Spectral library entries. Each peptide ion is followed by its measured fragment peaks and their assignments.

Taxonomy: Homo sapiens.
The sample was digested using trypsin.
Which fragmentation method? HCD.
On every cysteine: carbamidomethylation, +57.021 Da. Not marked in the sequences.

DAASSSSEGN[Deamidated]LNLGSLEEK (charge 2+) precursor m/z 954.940
101.071 = 112 | 110.072 = 305 | 115.087 = 206 | 120.081 = 96
126.055 = 223 | 129.102 = 784 y1-18 | 136.076 = 192 | 138.055 = 322
147.113 = 501 y1 | 155.081 = 93 | 159.076 = 430 a2 | 168.065 = 90
175.119 = 87 | 187.071 = 999 b2 | 201.124 = 235 internal SL | 204.087 = 273
204.134 = 93 | 213.087 = 181 | 226.118 = 316 | 228.135 = 116 internal LN
244.093 = 94 | 258.109 = 488 b3 | 258.144 = 332 y2-18 | 276.156 = 211 y2
300.120 = 183 | 312.156 = 111 internal SLE-18 | 327.129 = 301 b4-18 | 330.165 = 260 internal SLE
343.126 = 200 | 345.139 = 211 b4 | 348.189 = 102 | 367.197 = 191
387.187 = 303 y3-18 | 396.150 = 105 | 405.198 = 117 y3 | 414.163 = 237 b5-18
518.281 = 114 y4 | 592.310 = 228 | 605.309 = 277 y5 | 662.334 = 793 y6
757.308 = 207 | 764.454 = 102 | 775.420 = 342 y7 | 782.328 = 327
782.840 = 404 | 810.570 = 97 | 863.430 = 256 | 864.426 = 536
889.469 = 497 y8 | 890.459 = 222 | 922.983 = 87 | 937.451 = 101
949.477 = 256 | 1002.550 = 402 y9 | 1066.478 = 224 | 1076.465 = 104
1117.569 = 284 y10 | 1161.622 = 105 | 1174.593 = 685 y11 | 1236.588 = 87
1303.612 = 210 | 1390.654 = 204 y13 | 1392.663 = 114 | 1477.668 = 232
Confidence in the match: very likely

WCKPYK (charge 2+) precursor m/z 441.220
102.055 = 49 | 110.072 = 192 | 113.108 = 62 | 129.102 = 493 y1-18
130.065 = 202 | 130.086 = 262 y1-17 | 132.081 = 360 | 133.043 = 72 C(cam) immonium
136.076 = 94 Y immonium | 147.113 = 306 y1 | 158.060 = 292 | 159.091 = 999 W immonium
170.060 = 327 | 173.128 = 102 | 175.086 = 47 | 175.120 = 107
185.092 = 64 | 187.144 = 99 | 203.102 = 37 | 204.114 = 49
209.105 = 45 | 226.155 = 35 | 233.128 = 123 | 239.081 = 39
245.074 = 56 | 256.166 = 58 | 261.123 = 153 | 271.122 = 44
272.105 = 39 | 289.132 = 63 | 290.095 = 84 | 302.095 = 54
305.195 = 163 | 310.176 = 161 y2 | 318.091 = 53 | 319.122 = 50 a2
330.090 = 38 | 340.712 = 59 | 347.118 = 58 b2 | 354.179 = 44
371.207 = 40 | 389.218 = 115 y3-18 | 401.287 = 38 | 407.228 = 696 y3
410.198 = 47 | 413.163 = 54 | 418.709 = 222 | 430.191 = 59
432.706 = 95 p-17^2 | 458.187 = 45 b3-17 | 472.324 = 157 | 517.316 = 59 y4-18
530.294 = 38 | 535.324 = 136 y4 | 547.323 = 78 | 609.383 = 92
677.341 = 50 | 678.333 = 52 y5-17 | 679.341 = 76 | 680.428 = 93
690.314 = 39 | 695.354 = 308 y5 | 707.354 = 141 | 733.330 = 59
Confidence in the match: near certain